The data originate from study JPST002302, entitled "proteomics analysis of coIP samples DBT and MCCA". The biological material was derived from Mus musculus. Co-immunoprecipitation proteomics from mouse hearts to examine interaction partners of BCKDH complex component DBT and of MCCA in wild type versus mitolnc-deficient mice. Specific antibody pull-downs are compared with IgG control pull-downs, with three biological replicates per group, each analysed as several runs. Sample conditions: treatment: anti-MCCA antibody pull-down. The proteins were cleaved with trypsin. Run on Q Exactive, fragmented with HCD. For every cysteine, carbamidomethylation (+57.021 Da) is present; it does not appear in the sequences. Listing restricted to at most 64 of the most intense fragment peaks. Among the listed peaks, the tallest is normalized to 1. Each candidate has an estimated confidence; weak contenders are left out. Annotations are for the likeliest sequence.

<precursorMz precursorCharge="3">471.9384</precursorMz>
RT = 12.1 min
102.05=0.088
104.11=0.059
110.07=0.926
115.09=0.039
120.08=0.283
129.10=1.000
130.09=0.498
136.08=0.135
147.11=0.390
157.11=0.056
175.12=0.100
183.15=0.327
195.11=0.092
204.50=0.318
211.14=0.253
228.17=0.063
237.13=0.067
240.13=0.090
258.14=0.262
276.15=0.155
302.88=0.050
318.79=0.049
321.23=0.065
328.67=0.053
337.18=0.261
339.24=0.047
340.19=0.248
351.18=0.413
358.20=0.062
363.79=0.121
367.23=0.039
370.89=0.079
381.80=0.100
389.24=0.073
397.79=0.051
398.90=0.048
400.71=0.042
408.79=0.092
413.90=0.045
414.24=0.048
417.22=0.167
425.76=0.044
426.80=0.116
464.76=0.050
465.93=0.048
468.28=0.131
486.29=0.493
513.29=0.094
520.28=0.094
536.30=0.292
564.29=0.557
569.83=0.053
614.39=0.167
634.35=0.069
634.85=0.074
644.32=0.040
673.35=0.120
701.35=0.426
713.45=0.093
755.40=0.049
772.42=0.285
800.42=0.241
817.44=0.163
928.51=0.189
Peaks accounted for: y1 = 147.11, y2 = 276.15, y3 = 389.24, y4 = 486.29, y5 = 614.39, y6 = 713.45, y7(2+) = 425.76, b3 = 417.22, b4 = 564.29, b5 = 701.35, b5(2+) = 351.18, b6 = 800.42, b6(2+) = 400.71, b7 = 928.51, b7(2+) = 464.76, b8(2+) = 513.29, b9(2+) = 569.83, b10(2+) = 634.35, y1-H2O = 129.10, y1-NH3 = 130.09, y2-H2O = 258.14, y4-H2O = 468.28, b2-NH3 = 237.13, a4 = 536.30, a5 = 673.35, a6 = 772.42, parent-H2O(3+) = 465.93, internal PL-CO = 183.15, internal PL = 211.14, internal VK = 228.17, internal KPL = 339.24, internal PLE = 340.19, internal PYFHV = 644.32, Imm-E = 102.05, Imm-H = 110.07, Imm-F = 120.08, Imm-Y = 136.08, b10(2+) M+1 = 634.85
Call: RPYFHVKPLEK
Match confidence: 0.99
Modifications: none; Formula: C68H104N18O15; Calculated mass: 1412.7929 Da; Share of listed intensity explained: 79%; Bond coverage: 8 of 10; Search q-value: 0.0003; Protein: Pre-mRNA-processing factor 39 (Prpf39, Q8K2Z2); Order not shown by the fragments: R1-Y3